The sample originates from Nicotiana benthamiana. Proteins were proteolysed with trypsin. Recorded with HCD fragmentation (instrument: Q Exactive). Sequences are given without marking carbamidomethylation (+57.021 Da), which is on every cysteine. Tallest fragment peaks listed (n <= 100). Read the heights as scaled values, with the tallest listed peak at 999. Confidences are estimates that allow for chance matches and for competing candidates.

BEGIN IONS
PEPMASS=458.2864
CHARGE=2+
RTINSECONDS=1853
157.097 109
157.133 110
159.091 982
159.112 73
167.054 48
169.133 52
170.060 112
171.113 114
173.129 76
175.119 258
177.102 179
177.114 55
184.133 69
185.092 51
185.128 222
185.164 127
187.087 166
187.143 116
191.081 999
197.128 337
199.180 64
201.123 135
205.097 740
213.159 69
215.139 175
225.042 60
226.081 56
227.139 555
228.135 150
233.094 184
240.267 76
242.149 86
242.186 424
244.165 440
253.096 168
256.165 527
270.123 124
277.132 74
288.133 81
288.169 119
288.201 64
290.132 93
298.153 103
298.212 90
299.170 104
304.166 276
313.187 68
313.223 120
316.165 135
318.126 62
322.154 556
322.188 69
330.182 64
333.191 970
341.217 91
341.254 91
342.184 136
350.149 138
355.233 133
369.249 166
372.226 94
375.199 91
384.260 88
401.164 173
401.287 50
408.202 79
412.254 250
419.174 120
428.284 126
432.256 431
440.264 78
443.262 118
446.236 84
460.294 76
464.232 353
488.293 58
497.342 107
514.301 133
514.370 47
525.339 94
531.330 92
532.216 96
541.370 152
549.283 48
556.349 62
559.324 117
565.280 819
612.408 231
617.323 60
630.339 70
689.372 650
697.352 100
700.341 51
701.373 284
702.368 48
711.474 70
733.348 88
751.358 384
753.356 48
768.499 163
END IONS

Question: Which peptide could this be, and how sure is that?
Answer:
#1 FGVALALKP (confidence 99%)

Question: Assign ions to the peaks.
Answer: 177.10 (a2), 187.09 (b2-H2O), 205.10 (b2), 227.14 (y2-NH3), 244.17 (y2), 304.17 (b3), 375.20 (b4), 428.28 (y4), 460.29 (a5), 488.29 (b5), 531.33 (a6), 541.37 (y5), 559.32 (b6), 612.41 (y6), 711.47 (y7), 768.50 (y8)

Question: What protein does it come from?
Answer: Voltage-dependent anion-selective channel protein (LOC104247630, A0A1U7YD12, Nicotiana sylvestris), residues 268 to 276 (shared; other genes: 3).

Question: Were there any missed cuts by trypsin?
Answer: No, none.

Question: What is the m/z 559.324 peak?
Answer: The ion b6 gives the peak at m/z 559.324; it corresponds to the first 6 residues (FGVALA), charge 1+.

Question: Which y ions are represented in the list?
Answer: y2, y4, y5, y6, y7 and y8.